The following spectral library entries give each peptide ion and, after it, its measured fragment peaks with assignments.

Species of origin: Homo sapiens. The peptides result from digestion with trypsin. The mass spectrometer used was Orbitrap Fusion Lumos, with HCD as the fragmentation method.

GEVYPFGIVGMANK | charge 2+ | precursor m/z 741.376
[110.071] 33
[120.081] 33 = immonium F
[123.894] 16
[129.103] 48 = y1-H2O
[136.076] 50 = immonium Y
[140.333] 19
[147.113] 29 = y1
[159.077] 29 = a2
[159.092] 21
[169.098] 23
[175.120] 42
[178.250] 52
[187.073] 100 = b2
[201.103] 42
[217.133] 29 = internal-PF-CO
[244.167] 42
[245.130] 21 = internal-PF
[258.146] 31 = a3
[261.158] 21 = y2
[286.142] 73 = b3
[291.233] 20
[299.062] 75
[323.209] 41
[359.032] 21
[385.695] 22
[392.158] 64
[410.169] 40
[415.234] 26 = internal-PFGI
[463.236] 29 = y4
[491.227] 39
[520.259] 32 = y5
[566.369] 96
[567.380] 24
[619.327] 34 = y6
[656.309] 27
[789.441] 46 = y8
[936.499] 25 = y9
[973.595] 32
[1033.554] 59 = y10
[1196.625] 24 = y11
Certainty: 0.99